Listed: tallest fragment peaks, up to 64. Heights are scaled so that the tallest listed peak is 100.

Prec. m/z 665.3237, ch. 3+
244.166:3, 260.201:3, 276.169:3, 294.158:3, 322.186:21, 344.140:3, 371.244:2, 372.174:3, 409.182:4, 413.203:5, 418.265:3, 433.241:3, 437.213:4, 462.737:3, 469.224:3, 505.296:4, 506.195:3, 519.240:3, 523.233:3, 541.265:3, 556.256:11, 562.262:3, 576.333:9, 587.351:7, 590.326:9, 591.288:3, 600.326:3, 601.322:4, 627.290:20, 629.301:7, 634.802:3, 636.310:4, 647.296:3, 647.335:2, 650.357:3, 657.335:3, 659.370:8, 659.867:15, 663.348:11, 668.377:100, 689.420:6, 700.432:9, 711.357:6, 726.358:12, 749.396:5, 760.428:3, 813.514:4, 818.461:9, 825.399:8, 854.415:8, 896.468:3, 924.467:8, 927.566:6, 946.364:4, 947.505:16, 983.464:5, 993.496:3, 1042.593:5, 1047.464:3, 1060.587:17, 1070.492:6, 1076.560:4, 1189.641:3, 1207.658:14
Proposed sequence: LHAFNQNVSEQVASYMR - 0.99
Mods: none
Molecular formula: C86H132N26O27S
Fragment matches:
b3+: 322.186
b7++: 413.203
b8++: 462.737
y3+: 469.224
y4+: 556.256
b10-NH3++: 562.262
y5+: 627.290
b11++: 634.802
b6+: 711.357
y6+: 726.358
b7+: 825.399
y7+: 854.415
a8+: 896.468
b8+: 924.467
y8+: 983.464
b9-H2O+: 993.496
y9+: 1070.492

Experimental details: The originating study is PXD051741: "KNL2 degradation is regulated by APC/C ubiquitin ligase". Species: Arabidopsis thaliana. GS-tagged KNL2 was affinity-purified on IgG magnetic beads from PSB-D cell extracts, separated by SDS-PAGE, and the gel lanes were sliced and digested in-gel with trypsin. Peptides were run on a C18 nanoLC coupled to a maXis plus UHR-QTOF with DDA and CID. Conditions of this sample: extract: IgG bead affinity purification, in-gel tryptic digest. Digestion was done with trypsin. The data come from maXis.